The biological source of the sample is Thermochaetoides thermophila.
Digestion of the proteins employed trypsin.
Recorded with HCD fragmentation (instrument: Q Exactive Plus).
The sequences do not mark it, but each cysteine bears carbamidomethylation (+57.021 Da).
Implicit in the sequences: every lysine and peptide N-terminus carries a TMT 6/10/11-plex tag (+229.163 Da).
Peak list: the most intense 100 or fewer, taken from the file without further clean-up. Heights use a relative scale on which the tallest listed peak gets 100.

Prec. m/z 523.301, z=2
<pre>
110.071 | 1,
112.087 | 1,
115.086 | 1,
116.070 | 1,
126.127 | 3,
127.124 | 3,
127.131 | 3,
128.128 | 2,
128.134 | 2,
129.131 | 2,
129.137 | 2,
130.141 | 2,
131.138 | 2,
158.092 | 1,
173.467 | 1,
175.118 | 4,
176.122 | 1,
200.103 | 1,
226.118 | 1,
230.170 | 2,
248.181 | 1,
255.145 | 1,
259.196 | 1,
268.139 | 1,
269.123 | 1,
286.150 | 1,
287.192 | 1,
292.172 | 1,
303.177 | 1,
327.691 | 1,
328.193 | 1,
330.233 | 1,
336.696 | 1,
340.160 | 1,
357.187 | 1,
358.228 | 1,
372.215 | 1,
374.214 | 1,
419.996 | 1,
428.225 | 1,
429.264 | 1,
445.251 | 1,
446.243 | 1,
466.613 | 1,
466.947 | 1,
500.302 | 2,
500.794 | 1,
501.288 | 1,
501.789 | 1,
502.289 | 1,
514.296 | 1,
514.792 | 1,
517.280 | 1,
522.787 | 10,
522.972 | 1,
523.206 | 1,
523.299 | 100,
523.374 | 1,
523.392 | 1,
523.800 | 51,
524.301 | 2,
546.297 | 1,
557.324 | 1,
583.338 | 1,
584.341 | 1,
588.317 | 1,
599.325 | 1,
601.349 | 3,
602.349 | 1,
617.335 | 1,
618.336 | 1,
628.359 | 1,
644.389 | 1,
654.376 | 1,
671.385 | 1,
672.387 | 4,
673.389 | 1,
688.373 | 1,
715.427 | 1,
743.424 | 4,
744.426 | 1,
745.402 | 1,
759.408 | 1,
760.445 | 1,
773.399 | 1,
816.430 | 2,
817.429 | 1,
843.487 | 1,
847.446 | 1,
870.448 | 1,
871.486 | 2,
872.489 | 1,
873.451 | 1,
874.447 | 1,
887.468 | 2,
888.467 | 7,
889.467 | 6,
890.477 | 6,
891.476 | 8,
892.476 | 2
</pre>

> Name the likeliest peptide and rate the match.
GAAATAAQR
Certainty: secure, 99%

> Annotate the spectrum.
imm(R-NH3) at 112.087, tag reporter at 126.127, tag reporter at 127.124, tag reporter at 127.131, tag reporter at 128.128, tag reporter at 128.134, tag reporter at 129.131, tag reporter at 129.137, tag reporter at 130.141, tag reporter at 131.138, y1-NH3 at 158.092, y1 at 175.118, y1 13C at 176.122, int. AQ at 200.103, tag ion at 230.170, a1 at 259.196, y2-NH3 at 286.150, b1 at 287.192, y2 at 303.177, a2 at 330.233, y3-NH3 at 357.187, b2 at 358.228, y3 at 374.214, y4-NH3 at 428.225, b3 at 429.264, y4 at 445.251, b4 at 500.302, p-H2O 2+ at 514.296, p 2+ at 523.299, p 2+ 13C at 523.800, p 2+ 13C2 at 524.301, y5 at 546.297, b5-H2O at 583.338, b5-H2O 13C at 584.341, y6-H2O at 599.325, b5 at 601.349, b5 13C at 602.349, y6 at 617.335, y6 13C at 618.336, a6 at 644.389, b6-H2O at 654.376, b6 at 672.387, b6 13C at 673.389, y7 at 688.373, a7 at 715.427, b7 at 743.424, b7 13C at 744.426, y8 at 759.408, a8 at 843.487, b8 at 871.486, b8 13C at 872.489

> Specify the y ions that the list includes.
y1, y2, y3, y4, y5, y6, y7 and y8.

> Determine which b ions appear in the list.
b1, b2, b3, b4, b5, b6, b7 and b8.

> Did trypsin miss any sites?
Missed cleavages: none.

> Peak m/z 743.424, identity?
Peak m/z 743.424 -> b7: the first 7 residues (GAAATAA), charge 1+.